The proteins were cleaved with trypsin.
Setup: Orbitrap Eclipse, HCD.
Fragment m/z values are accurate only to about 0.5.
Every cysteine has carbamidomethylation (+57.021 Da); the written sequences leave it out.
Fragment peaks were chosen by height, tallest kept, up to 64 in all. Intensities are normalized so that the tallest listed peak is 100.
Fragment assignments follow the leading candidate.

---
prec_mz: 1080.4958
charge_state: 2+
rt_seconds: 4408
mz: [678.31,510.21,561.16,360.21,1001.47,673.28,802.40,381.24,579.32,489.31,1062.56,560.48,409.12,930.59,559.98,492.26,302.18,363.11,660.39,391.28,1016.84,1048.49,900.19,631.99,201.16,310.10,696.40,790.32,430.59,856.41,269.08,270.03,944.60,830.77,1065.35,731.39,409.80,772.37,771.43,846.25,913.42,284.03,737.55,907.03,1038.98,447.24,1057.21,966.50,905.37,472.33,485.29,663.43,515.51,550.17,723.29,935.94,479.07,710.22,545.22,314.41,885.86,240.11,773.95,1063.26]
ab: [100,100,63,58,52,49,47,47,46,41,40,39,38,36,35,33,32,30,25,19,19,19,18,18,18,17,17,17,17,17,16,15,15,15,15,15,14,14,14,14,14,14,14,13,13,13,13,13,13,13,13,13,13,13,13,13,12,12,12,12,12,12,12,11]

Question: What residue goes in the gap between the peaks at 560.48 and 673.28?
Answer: That is a gap of 112.80, so it matches leucine or isoleucine (L/I) (residue mass 113.08).

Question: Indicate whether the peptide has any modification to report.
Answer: Yes, the peptide has cyclisation to pyroglutamate on the N-terminus.

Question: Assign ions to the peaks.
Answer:
| m/z | ion |
|---|---|
| 360.21 | y3 |
| 489.31 | y4 |
| 560.48 | y5 |
| 673.28 | y6 |
| 802.40 | y7 |
| 930.59 | y8 |
| 1001.47 | y9 |
| 310.10 | b3 |
| 409.12 | b4 |
| 510.21 | b5 |
| 696.40 | b7 |
| 856.41 | b8 |
| 913.42 | y8-NH3 |
| 391.28 | b4-H2O |
| 492.26 | b5-H2O |
| 579.32 | b6-H2O |
| 678.31 | b7-H2O |
| 381.24 | a4 |

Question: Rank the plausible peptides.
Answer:
1) (pyro)-QPTVTSVCSESAQELAEGQR	almost certain

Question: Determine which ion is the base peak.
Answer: The signal at m/z 678.31 corresponds to b7-H2O, namely the first 7 residues (QPTVTSV), charge 1+ after loss of water.

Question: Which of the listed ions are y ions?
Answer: y3, y4, y5, y6, y7, y8 and y9.

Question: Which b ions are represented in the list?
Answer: b3, b4, b5, b7 and b8.

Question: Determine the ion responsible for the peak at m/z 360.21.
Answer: The signal at m/z 360.21 corresponds to y3, namely the last 3 residues (GQR), charge 1+.